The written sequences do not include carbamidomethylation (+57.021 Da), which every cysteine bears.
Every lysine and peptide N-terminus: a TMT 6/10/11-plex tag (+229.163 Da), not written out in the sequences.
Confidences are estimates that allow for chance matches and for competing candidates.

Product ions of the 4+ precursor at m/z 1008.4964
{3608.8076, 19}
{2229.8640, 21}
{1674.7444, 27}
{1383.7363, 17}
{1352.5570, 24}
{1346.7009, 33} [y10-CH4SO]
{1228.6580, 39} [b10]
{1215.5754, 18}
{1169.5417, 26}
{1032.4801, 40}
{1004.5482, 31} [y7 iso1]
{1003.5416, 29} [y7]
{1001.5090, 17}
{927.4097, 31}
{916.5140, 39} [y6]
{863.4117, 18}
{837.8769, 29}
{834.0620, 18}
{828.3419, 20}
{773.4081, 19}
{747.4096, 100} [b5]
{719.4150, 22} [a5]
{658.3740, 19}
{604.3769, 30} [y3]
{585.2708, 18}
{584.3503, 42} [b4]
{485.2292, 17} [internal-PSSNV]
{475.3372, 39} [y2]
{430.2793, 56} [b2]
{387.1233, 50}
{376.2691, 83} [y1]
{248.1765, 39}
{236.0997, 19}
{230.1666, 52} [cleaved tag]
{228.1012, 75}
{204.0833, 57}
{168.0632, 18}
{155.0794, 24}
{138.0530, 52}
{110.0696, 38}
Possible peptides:
1. SIPGYPSSPLPGNPTPPM[Oxidation]TPSSNVPYM[Oxidation]SPSQEVK	uncertain, 60%

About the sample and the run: Biological source: Mus musculus. Sample conditions: run type: fraction series; material: striatum; mixed conditions: vehicle + L-dopa and sitagliptin + L-dopa; fraction: fraction 05. The peptides result from digestion with trypsin. Spectra were acquired by HCD fragmentation; the instrument was Orbitrap Exploris 240.